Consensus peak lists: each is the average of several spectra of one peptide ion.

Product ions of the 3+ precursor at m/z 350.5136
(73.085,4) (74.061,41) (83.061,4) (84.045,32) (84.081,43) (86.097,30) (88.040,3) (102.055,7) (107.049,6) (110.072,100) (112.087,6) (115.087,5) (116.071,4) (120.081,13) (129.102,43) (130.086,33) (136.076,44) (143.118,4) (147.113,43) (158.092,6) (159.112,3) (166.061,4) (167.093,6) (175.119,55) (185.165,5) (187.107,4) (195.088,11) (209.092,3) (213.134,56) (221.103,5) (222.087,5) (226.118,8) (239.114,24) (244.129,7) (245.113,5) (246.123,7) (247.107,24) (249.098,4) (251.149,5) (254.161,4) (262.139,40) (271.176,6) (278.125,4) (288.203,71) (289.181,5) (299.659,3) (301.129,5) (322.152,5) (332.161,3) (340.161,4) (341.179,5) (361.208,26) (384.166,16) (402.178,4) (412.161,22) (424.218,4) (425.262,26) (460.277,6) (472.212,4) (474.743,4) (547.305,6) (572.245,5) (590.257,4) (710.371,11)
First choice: TTHYSVVDK
Assignment confidence: 0.99
Modifications: none; Formula: C46H72N12O16; Calculated mass: 1048.5189 Da; Backbone bonds with an ion: 8 of 8; Protein match: Glutathione hydrolase proenzyme (ggt, P18956); Location: 391-399
Peak labels:
(73.085,4)(?) (74.061,41)(y1²⁺) (83.061,4)(?) (84.045,32)(?) (84.081,43)(imm K-NH3) (86.097,30)(?) (88.040,3)(imm D) (102.055,7)(?) (107.049,6)(?) (110.072,100)(imm H) (112.087,6)(?) (115.087,5)(?) (116.071,4)(?) (120.081,13)(?) (129.102,43)(y1-H2O) (130.086,33)(y1-NH3) (136.076,44)(imm Y) (143.118,4)(?) (147.113,43)(y1) (158.092,6)(?) (159.112,3)(?) (166.061,4)(?) (167.093,6)(?) (175.119,55)(?) (185.165,5)(?) (187.107,4)(?) (195.088,11)(?) (209.092,3)(?) (213.134,56)(?) (221.103,5)(?) (222.087,5)(?) (226.118,8)(?) (239.114,24)(?) (244.129,7)(y2-H2O) (245.113,5)(y2-NH3) (246.123,7)(?) (247.107,24)(?) (249.098,4)(?) (251.149,5)(?) (254.161,4)(?) (262.139,40)(y2) (271.176,6)(?) (278.125,4)(?) (288.203,71)(?) (289.181,5)(?) (299.659,3)(?) (301.129,5)(?) (322.152,5)(b3-H2O) (332.161,3)(?) (340.161,4)(b3) (341.179,5)(?) (361.208,26)(y3) (384.166,16)(int. THY-H2O) (402.178,4)(int. THY) (412.161,22)(?) (424.218,4)(y7²⁺) (425.262,26)(?) (460.277,6)(y4) (472.212,4)(?) (474.743,4)(y8²⁺) (547.305,6)(y5) (572.245,5)(b5-H2O) (590.257,4)(b5) (710.371,11)(y6)

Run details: Sample from Escherichia coli. Spectra were acquired by HCD fragmentation.